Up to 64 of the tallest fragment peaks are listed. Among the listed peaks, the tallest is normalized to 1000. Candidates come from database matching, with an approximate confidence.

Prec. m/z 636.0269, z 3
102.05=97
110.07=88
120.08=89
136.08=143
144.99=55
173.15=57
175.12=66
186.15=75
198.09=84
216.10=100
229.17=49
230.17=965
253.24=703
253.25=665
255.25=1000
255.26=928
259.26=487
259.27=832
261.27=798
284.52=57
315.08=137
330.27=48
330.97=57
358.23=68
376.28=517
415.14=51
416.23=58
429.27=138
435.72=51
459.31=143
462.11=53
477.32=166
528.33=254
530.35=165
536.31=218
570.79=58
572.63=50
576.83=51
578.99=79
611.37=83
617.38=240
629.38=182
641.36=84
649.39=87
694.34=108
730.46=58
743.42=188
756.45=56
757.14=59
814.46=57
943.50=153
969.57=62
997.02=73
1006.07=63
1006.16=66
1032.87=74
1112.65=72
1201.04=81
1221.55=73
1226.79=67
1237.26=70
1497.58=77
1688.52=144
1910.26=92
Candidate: [TMT6plex]-QAVTNAENTLSATK[TMT6plex]
Reliability: 0.99
Mods: a TMT 6/10/11-plex tag on the N-terminus and a TMT 6/10/11-plex tag on K14 | Precursor mass error: +0.8 ppm | Explained intensity: 29% | Backbone bonds with an ion: 9 of 13 | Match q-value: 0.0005 | Protein match: Molecular chaperone DnaK (MGAL_10B029984, A0A8B6FW92) | Location: 106-119 | Species: Mytilus galloprovincialis | Measured neutral mass: 1905.059 Da
Peak identities: [(102.05, "imm E"), (230.17, "intact tag"), (358.23, "b1"), (376.28, "y1"), (429.27, "b2"), (459.31, "y2-H2O"), (477.32, "y2"), (528.33, "b3"), (530.35, "y3-H2O"), (611.37, "b4-H2O"), (617.38, "y4-H2O"), (629.38, "b4"), (730.46, "y5-H2O"), (743.42, "b5"), (814.46, "b6"), (943.50, "b7")]

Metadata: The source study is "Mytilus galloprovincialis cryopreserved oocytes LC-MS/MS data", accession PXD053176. The sample under study is from Mytilus galloprovincialis. Experimental condition: material: oocytes; multiplexed conditions: seawater control, DMSO 1.5 M, ethylene glycol 1.5 M, each cryoprotectant with flash freezing or monitored slow freezing; fraction: 4. Proteins were cut into peptides with trypsin. Data acquired on LTQ Orbitrap Elite.